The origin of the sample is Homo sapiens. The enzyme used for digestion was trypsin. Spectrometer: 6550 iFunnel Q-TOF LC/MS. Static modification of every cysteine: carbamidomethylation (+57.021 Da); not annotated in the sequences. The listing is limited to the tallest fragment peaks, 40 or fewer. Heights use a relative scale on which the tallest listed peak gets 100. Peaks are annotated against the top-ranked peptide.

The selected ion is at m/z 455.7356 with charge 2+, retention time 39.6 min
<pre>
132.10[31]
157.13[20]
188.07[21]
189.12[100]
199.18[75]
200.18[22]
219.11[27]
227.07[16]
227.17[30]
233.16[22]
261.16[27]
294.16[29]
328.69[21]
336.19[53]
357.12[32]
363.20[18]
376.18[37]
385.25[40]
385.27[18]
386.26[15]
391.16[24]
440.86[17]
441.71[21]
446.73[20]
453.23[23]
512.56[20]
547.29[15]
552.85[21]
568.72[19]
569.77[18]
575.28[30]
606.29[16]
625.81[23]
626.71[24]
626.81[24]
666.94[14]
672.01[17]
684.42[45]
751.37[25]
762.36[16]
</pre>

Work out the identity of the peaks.
y1 (132.10), y2 (189.12), y3 (336.19), b2 (261.16), b3 (376.18), b5 (575.28), a2 (233.16), a5 (547.29), precursor-H2O++ (446.73), FDQ internal (391.16)

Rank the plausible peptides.
1. LFDQAFGL (prob. 98%)